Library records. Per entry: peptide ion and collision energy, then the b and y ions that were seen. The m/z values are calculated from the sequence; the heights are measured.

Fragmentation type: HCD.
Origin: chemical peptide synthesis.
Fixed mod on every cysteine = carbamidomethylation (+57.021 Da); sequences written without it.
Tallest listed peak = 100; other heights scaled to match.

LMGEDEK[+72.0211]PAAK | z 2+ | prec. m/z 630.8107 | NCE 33
```
1147.5299;16 (y10)
1016.4895;100 (y9)
959.4680;9 (y8)
875.3815;1 (b7)
830.4254;25 (y7)
715.3985;13 (y6)
586.3559;16 (y5)
574.2686;4 (y10++)
546.2228;1 (b5)
508.7484;1 (y9++)
431.1959;1 (b4)
415.7163;1 (y7++)
386.2398;73 (y4)
358.2029;1 (y6++)
302.1533;6 (b3)
289.1870;3 (y3)
245.1318;14 (b2)
218.1499;6 (y2)
147.1128;6 (y1)
```

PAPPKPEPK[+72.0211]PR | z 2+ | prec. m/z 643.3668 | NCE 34
```
1188.6736;1 (y10)
1117.6365;5 (y9)
1020.5837;20 (y8)
923.5309;4 (y7)
795.4359;38 (y6)
717.3930;1 (b7)
698.3832;2 (y5)
594.8404;2 (y10++)
569.3406;12 (y4)
559.3218;100 (y9++)
510.7955;6 (y8++)
462.2691;6 (y7++)
398.2216;3 (y6++)
272.1717;1 (y2)
266.1499;2 (b3)
175.1190;4 (y1)
169.0972;11 (b2)
```

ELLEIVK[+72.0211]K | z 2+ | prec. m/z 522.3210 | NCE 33
```
914.5921;1 (y7)
801.5081;33 (y6)
688.4240;40 (y5)
559.3813;37 (y4)
485.2606;2 (b4)
446.2973;33 (y3)
401.2577;1 (y6++)
356.2180;9 (b3)
347.2289;100 (y2)
243.1339;45 (b2)
147.1128;23 (y1)
```

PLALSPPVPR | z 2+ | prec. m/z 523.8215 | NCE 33
```
949.5829;25 (y9)
836.4988;100 (y8)
765.4617;38 (y7)
652.3777;58 (y6)
565.3456;67 (y5)
482.2973;4 (b5)
468.2929;11 (y4)
395.2653;5 (b4)
283.1765;4 (y5++)
282.1812;56 (b3)
272.1717;7 (y2)
211.1441;42 (b2)
175.1190;30 (y1)
```

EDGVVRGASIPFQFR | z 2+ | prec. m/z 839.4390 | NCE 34
```
1503.7590;1 (b14)
1356.6907;4 (b13)
1228.6321;4 (b12)
1022.5418;22 (y9)
984.5109;16 (b10)
965.5203;4 (y8)
894.4832;7 (y7)
871.4268;6 (b9)
807.4512;4 (y6)
784.3948;1 (b8)
774.9177;11 (y14++)
717.4042;100 (y13++)
694.3671;18 (y5)
656.3362;5 (b6)
639.3593;2 (y11++)
597.3143;1 (y4)
589.8251;2 (y10++)
450.2459;2 (y3)
401.1667;6 (b4)
322.1874;5 (y2)
302.0983;8 (b3)
245.0768;1 (b2)
175.1190;16 (y1)
```

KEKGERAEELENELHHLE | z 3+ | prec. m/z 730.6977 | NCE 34
```
1057.5272;9 (b9)
1031.4955;32 (y17++)
966.9741;29 (y16++)
965.4743;11 (b16++)
902.9266;25 (y15++)
896.9448;63 (b15++)
891.4319;11 (y7)
874.4159;30 (y14++)
828.4154;46 (b14++)
777.3890;7 (y6)
771.8734;54 (b13++)
707.3521;30 (b12++)
650.3306;25 (b11++)
648.3464;9 (y5)
585.8093;11 (b10++)
567.2829;5 (y9++)
535.2623;34 (y4)
529.2673;21 (b9++)
464.7460;9 (b8++)
400.2247;7 (b7++)
398.2034;100 (y3)
261.1445;23 (y2)
258.1448;14 (b2)
148.0604;45 (y1)
```

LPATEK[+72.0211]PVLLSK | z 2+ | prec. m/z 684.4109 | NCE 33
```
1254.7303;10 (y11)
1157.6776;58 (y10)
1086.6405;53 (y9)
1021.5928;18 (b9)
985.5928;25 (y8)
908.5088;29 (b8)
856.5502;42 (y7)
712.3876;18 (b6)
656.4341;100 (y6)
627.8688;86 (y11++)
579.3425;2 (y10++)
559.3813;4 (y5)
543.8239;6 (y9++)
512.2715;7 (b5)
460.3130;26 (y4)
454.7580;4 (b8++)
428.7787;2 (y7++)
405.2238;4 (b7++)
383.2289;6 (b4)
347.2289;30 (y3)
282.1812;19 (b3)
234.1448;62 (y2)
211.1441;38 (b2)
147.1128;20 (y1)
```

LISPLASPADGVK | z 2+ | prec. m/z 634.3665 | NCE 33
```
1041.5575;50 (y11)
954.5255;46 (y10)
857.4727;33 (y9)
744.3887;75 (y8)
673.3515;49 (y7)
586.3195;45 (y6)
521.2824;16 (y11++)
477.7664;40 (y10++)
418.2296;8 (y4)
411.2602;19 (b4)
314.2074;85 (b3)
303.2027;16 (y3)
227.1754;37 (b2)
147.1128;100 (y1)
```

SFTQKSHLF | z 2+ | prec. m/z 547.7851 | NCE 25
```
860.4625;74 (y7)
816.3999;53 (b7)
759.4148;21 (y6)
631.3562;21 (y5)
504.2691;16 (y8++)
503.2613;11 (y4)
465.2456;100 (b8++)
430.7349;68 (y7++)
416.2292;5 (y3)
408.7036;53 (b7++)
336.1554;11 (b3)
279.1703;26 (y2)
235.1077;32 (b2)
166.0863;16 (y1)
```

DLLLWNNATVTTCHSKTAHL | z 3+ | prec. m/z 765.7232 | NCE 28
```
1355.6736;6 (y12)
1254.6260;6 (y11)
1155.5575;12 (y10)
1034.0256;12 (y18++)
978.4858;16 (b17++)
977.4836;44 (y17++)
953.4622;6 (y8)
920.9416;100 (y16++)
827.9019;59 (y15++)
793.4315;9 (y7)
770.8805;19 (y14++)
713.8590;12 (y13++)
678.3405;16 (y12++)
656.3726;3 (y6)
641.3657;9 (b5)
627.8166;6 (y11++)
578.2824;6 (y10++)
569.3406;3 (y5)
455.2864;16 (b4)
441.2456;6 (y4)
342.2024;84 (b3)
340.1979;6 (y3)
269.1608;22 (y2)
229.1183;88 (b2)
132.1019;9 (y1)
```

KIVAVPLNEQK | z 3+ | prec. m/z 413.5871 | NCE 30
```
728.3937;74 (y6)
631.3409;50 (y5)
608.4130;6 (b6)
518.2569;69 (y4)
511.3603;100 (b5)
412.2918;90 (b4)
404.2140;9 (y3)
364.7005;73 (y6++)
341.2547;12 (b3)
275.1714;21 (y2)
242.1863;5 (b2)
147.1128;10 (y1)
```

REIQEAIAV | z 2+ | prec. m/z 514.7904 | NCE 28
```
911.4945;26 (b8)
840.4574;95 (b7)
727.3734;100 (b6)
656.3362;34 (b5)
527.2936;5 (b4)
456.2509;2 (b8++)
420.7323;6 (b7++)
399.2350;2 (b3)
364.1903;31 (b6++)
328.6718;17 (b5++)
302.2074;3 (y3)
264.1505;2 (b4++)
189.1234;49 (y2)
118.0863;17 (y1)
```

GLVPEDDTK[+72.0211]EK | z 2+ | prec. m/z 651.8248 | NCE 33
```
1132.5369;3 (y9)
1033.4684;100 (y8)
936.4156;31 (y7)
807.3730;30 (y6)
692.3461;8 (y5)
577.3192;13 (y4)
566.7720;3 (y9++)
517.2379;91 (y8++)
476.2715;5 (y3)
276.1554;3 (y2)
270.1812;6 (b3)
171.1128;29 (b2)
147.1128;16 (y1)
```